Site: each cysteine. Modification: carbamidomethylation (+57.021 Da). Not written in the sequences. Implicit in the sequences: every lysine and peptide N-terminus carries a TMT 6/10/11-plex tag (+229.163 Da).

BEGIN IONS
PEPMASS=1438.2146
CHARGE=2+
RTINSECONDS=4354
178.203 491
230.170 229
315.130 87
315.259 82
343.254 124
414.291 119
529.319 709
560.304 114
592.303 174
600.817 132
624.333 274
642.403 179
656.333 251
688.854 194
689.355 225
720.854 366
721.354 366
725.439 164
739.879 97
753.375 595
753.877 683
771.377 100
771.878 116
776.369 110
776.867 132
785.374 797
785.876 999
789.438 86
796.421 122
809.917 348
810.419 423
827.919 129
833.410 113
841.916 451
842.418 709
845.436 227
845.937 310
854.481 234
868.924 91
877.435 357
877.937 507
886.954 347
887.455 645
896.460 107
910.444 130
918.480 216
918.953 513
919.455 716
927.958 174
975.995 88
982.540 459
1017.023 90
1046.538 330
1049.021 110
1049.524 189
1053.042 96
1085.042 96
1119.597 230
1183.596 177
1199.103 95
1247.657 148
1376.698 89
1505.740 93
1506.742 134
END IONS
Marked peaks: 230.170 cleaved tag; 315.130 int. DAGA; 315.259 a1+; 343.254 b1+; 414.291 b2+; 529.319 b3+; 642.403 b4+; 725.439 b5-CH4SO+; 789.438 b5+; 833.410 b12-NH3++; 841.916 b12++; 842.418 b12++ 13C; 854.481 b6-CH4SO+; 868.924 b13-NH3++; 877.435 b13++; 877.937 b13++ 13C; 918.480 b6+; 918.953 b14-H2O++; 919.455 b14-H2O++ 13C; 927.958 b14++; 975.995 b15-NH3++; 982.540 b7-CH4SO+; 1046.538 b7+; 1049.021 b16++; 1049.524 b16++ 13C; 1119.597 b8-CH4SO+; 1183.596 b8+; 1247.657 b9-CH4SO+; 1376.698 b10-CH4SO+; 1505.740 b11-CH4SO+; 1506.742 b11-CH4SO+ 13C
Rank 1: LADLM[+15.9949]EQHQEELATIEALDAGAVY
Estimated confidence: high, 99%
Molecular formula: C122[13C]4H200N29[15N]O44S; Error: -0.5 ppm; Bonds covered: 12 of 23; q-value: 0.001; Protein match: Cytosolic 10-formyltetrahydrofolate dehydrogenase (Aldh1l1, Q8R0Y6); Species: Mus musculus

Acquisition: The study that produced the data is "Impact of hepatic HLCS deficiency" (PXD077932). Taxon: Mus musculus. Sample conditions: run type: fraction series; material: liver; genotype: Hlcs floxed; time: 24 h fasted; tmt mix: eGFP-injected control and iCre-injected Hlcs liver knockout; fraction: 19. Enzyme: trypsin. Precursors were fragmented using HCD; instrument: Orbitrap Fusion Lumos.